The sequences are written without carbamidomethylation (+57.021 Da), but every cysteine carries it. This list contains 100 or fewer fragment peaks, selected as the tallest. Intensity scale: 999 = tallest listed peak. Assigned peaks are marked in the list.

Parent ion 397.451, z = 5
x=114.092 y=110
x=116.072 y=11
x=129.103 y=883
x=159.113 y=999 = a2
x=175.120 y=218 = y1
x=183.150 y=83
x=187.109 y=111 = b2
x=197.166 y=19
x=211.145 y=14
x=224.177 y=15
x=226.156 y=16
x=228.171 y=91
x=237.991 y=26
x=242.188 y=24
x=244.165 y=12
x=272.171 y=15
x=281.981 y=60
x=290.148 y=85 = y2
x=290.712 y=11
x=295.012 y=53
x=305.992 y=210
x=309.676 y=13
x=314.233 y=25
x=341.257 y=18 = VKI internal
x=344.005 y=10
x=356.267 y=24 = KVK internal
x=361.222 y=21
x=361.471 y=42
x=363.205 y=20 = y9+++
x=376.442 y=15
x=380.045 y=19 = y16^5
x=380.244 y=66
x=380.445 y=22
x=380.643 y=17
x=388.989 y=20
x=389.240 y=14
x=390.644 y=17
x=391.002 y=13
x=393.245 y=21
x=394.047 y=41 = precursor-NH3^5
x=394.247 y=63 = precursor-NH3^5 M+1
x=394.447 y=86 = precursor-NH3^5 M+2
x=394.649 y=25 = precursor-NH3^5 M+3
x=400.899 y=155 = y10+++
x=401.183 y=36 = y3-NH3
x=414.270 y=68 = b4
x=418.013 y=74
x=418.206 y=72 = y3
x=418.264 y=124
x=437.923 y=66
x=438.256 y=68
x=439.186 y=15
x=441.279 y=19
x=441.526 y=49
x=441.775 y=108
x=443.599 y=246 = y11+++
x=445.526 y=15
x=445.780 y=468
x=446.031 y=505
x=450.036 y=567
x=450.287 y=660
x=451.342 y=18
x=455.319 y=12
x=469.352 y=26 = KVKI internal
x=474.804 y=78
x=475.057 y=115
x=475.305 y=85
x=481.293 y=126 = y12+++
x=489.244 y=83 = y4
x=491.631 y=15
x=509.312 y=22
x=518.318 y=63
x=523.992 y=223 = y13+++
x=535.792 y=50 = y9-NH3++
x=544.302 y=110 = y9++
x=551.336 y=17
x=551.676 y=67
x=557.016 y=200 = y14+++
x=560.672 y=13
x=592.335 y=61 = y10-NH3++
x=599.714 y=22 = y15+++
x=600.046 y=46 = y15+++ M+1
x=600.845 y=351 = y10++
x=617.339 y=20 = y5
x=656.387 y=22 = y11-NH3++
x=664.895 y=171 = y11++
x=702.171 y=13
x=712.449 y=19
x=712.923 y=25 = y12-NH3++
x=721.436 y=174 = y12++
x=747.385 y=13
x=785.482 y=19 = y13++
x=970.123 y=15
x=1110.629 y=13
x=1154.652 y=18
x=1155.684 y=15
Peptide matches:
1) SVKVKIKLGRKEKAQDR [99%]
Molecular formula: C86H159N29O24 | Bond coverage: 13 of 16 | From protein: SWI/SNF-related matrix-associated actin-dependent regulator of chromatin subfamily A member 4 (SMARCA4, P51532) | Protein positions: 1592-1608 | Taxon: Homo sapiens | Residues whose order the peaks leave open: G9-E12

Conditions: The sample under study is from Homo sapiens. Enzyme used for proteolysis: trypsin. Ions fragmented via HCD.